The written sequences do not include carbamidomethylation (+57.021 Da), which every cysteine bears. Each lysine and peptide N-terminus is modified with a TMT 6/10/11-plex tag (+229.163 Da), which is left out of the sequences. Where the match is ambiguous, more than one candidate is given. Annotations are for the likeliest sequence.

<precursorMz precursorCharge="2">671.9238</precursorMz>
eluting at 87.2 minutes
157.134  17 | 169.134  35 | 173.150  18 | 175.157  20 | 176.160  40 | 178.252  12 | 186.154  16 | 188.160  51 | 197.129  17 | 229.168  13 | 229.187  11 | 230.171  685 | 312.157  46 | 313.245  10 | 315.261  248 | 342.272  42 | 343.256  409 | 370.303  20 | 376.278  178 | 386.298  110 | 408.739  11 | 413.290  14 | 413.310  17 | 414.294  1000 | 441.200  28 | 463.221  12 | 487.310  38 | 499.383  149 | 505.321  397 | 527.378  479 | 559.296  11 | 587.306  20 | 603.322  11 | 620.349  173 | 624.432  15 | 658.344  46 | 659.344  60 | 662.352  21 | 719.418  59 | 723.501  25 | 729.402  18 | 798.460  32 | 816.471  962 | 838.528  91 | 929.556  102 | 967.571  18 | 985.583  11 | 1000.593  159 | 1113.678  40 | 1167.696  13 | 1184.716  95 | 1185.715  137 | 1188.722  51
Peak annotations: {"376.28": "y_1", "505.32": "y_2", "620.35": "y_3", "719.42": "y_4", "816.47": "y_5", "408.74": "y_5(2+)", "929.56": "y_6", "1000.59": "y_7", "343.26": "b_1", "414.29": "b_2", "527.38": "b_3", "624.43": "b_4", "723.50": "b_5", "838.53": "b_6", "967.57": "b_7", "487.31": "y_2-18", "603.32": "y_3-17", "798.46": "y_5-18", "315.26": "a_1", "386.30": "a_2", "499.38": "a_3", "169.13": "int. PV-28", "197.13": "int. PV", "312.16": "int. PVD", "441.20": "int. PVDE", "230.17": "intact tag"}
Putative peptide: IAIPVDEK, firm
PTMs: only the fixed ones
Theoretical neutral mass: 1341.8273 Da
Error: +4.2 ppm
Source protein: Dinitrogenase iron-molybdenum cofactor biosynthesis protein (Dhaf_1982, B8FRA7)
Protein positions: 3-10
Organism: Desulfitobacterium hafniense

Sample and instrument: Sample: Desulfitobacterium hafniense DCB-2. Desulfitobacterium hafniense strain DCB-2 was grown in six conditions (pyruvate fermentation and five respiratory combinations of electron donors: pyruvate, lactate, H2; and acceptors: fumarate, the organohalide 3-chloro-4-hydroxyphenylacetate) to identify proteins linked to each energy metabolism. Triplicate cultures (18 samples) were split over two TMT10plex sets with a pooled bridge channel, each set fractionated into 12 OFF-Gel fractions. Sample conditions: strain: DCB-2; material: cells; extract: OFF-Gel peptide fraction; fraction: 01. Digestion of the proteins employed trypsin. The fragmentation method was HCD, and the measurements were made on Orbitrap Fusion Lumos.